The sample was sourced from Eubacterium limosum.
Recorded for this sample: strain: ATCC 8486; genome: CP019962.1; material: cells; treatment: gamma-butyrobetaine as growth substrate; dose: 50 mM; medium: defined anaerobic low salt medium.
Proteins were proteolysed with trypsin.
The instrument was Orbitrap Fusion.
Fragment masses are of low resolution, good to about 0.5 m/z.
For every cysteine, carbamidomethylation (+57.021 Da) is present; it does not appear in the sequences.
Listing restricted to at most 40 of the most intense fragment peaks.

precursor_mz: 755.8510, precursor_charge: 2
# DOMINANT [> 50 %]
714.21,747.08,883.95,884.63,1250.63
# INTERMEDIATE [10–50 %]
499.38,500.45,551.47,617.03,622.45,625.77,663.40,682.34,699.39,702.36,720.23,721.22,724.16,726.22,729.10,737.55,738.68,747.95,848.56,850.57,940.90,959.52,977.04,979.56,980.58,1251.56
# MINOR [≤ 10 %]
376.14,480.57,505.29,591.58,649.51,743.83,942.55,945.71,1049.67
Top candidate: LFAEAMGANTENSR (prob. 0.99)
Modified residues: none | Molecular formula: C62H99N19O23S | Monoisotopic mass: 1509.6882 Da | Precursor mass error: -0.5 ppm | Cleavages seen: 6 of 13 | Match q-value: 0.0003
Explained peaks:
- 376.14: y3+
- 505.29: y4+
- 617.03: y12-H2O++
- 625.77: y12++
- 663.40: b6+
- 699.39: y13++
- 702.36: b7-H2O+ or y6-H2O+
- 720.23: y6+ or b7+
- 747.08: precursor-H2O++
- 848.56: y8+
- 979.56: y9+
- 1250.63: y12+
- 1251.56: y12+ M+1